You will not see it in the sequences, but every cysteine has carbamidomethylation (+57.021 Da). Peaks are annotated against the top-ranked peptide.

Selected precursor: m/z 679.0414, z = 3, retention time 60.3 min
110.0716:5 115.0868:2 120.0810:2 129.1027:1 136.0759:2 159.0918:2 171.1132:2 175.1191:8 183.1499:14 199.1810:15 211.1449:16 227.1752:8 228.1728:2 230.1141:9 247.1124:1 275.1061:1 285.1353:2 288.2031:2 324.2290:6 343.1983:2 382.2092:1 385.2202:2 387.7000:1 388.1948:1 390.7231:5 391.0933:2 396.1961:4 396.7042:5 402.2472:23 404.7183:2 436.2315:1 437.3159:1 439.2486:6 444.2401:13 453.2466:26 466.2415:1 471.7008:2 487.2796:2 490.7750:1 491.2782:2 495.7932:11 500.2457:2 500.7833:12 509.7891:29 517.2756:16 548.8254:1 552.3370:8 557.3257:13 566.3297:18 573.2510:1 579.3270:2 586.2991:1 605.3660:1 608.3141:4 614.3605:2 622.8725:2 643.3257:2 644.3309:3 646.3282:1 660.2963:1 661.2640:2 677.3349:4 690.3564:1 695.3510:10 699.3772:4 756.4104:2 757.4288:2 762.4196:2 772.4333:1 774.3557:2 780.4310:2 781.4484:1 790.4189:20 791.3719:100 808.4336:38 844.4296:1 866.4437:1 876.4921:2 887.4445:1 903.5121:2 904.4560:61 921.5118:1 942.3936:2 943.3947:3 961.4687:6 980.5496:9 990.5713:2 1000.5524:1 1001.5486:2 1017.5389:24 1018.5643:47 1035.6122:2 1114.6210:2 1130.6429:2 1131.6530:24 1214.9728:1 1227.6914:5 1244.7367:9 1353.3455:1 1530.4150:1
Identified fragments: 175.12 y1 | 288.20 y2 | 791.37 y6 | 904.46 y7 | 1017.54 y8 | 230.11 b2 | 343.20 b3 | 608.31 b5 | 695.35 b6 | 808.43 b7 | 404.72 b7^2 | 453.25 b8^2 | 1018.56 b9 | 509.79 b9^2 | 1131.65 b10 | 566.33 b10^2 | 1244.74 b11 | 622.87 b11^2 | 385.22 y3-H2O | 500.25 y4-H2O | 661.26 y5-NH3 | 677.33 b6-H2O | 790.42 b7-H2O | 444.24 b8-H2O^2 | 1000.55 b9-H2O | 1001.55 b9-NH3 | 500.78 b9-H2O^2 | 1114.62 b10-NH3 | 557.33 b10-H2O^2 | 614.36 b11-NH3^2 | 990.57 a9 | 183.15 int LP-CO | 199.18 int LL-CO | 211.14 int LP | 227.18 int LL | 324.23 int LPL | 391.09 int CDN(deam) | 437.32 int LPLL | 466.24 int LQHS | 110.07 imm H
Proposed peptide: TQLQHSLPLLLICDN(deam)LR
Reliability: 0.99
PTMs: deamidation on N15
Elemental formula: C89H151N25O27S
Share of listed intensity explained: 76%
From protein: rRNA methyltransferase 3, mitochondrial (MRM3, Q9HC36)
Protein's organism: Homo sapiens

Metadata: The sample material stems from Homo sapiens. Enzyme: trypsin. Peptide fragmentation: HCD.